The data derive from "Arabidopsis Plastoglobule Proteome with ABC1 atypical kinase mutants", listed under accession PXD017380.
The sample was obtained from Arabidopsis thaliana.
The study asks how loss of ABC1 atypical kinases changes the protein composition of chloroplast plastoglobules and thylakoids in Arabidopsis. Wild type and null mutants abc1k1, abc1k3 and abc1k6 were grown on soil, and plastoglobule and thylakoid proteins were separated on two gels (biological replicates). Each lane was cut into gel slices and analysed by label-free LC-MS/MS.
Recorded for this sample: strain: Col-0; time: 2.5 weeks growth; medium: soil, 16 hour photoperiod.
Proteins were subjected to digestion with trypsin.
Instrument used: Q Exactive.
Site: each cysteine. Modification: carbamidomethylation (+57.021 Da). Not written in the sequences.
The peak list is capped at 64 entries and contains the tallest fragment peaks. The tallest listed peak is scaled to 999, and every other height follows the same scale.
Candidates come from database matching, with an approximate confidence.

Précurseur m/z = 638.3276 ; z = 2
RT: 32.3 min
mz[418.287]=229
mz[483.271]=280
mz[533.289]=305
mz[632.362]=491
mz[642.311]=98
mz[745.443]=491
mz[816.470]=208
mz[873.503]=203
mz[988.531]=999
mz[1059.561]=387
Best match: ASEDLNIVAESK
Confidence in the match: probable
Modifications: none | Molecular formula: C53H90N14O22 | Calculated monoisotopic mass: 1274.6354 Da | Precursor error: +4.1 ppm | Share of listed intensity explained: 41% | Backbone bonds with an ion: 3 of 11 | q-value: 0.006 | Observed mass: 1274.641 Da | Order not shown by the fragments: A1-E3, L5-I7, V8-K12
What each peak is: {"533.289": "y5", "873.503": "y8", "988.531": "y9"}